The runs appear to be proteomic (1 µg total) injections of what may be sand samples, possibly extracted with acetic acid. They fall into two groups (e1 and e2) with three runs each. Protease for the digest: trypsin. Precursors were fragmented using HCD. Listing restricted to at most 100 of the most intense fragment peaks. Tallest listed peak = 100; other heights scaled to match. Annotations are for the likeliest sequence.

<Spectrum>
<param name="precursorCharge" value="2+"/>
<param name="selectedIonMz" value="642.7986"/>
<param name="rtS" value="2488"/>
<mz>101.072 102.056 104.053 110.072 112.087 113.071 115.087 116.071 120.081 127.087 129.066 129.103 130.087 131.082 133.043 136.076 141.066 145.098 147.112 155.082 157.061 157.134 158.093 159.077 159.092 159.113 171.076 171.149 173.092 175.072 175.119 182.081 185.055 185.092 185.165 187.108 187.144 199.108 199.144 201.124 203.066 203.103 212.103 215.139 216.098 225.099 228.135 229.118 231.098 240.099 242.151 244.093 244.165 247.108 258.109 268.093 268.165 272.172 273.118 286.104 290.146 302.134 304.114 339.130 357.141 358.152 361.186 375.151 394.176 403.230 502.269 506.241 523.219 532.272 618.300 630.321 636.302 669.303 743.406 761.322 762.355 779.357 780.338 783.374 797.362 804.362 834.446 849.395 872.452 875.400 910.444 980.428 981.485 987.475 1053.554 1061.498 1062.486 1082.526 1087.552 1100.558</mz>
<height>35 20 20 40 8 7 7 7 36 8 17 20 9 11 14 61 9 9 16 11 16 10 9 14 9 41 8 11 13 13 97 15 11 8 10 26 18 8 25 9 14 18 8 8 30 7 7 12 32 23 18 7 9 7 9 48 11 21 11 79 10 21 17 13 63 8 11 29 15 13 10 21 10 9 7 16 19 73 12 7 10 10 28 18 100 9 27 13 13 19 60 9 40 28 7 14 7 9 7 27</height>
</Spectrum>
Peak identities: y1 +K = 147.112 | y3 +C[Carbamidomethyl]S = 394.176 | y4 +E = 523.219 | y5 +L = 636.302 | y6 +F = 783.374 | y8++ +DL = 506.241 | b2 +GT = 159.077 | b7 = 762.355 | y1-H2O = 129.103 | y1-NH3 = 130.087 | y5-H2O = 618.300 | b2-H2O = 141.066 | a2 = 131.082 | imm(E) = 102.056 | imm(F) = 120.081 | imm(C(cam)) = 133.043
Call: GTDDLFLEC[Carbamidomethyl]SK (confidence 90%)
Mods: carbamidomethylation on C9
Monoisotopic mass: 1283.5704 Da
Precursor mass error: +9.6 ppm
Bond coverage: 7 of 10
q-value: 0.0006
Observed mass: 1283.583 Da
Residues the ladder does not order: G1-T2, D4-L5, C9-S10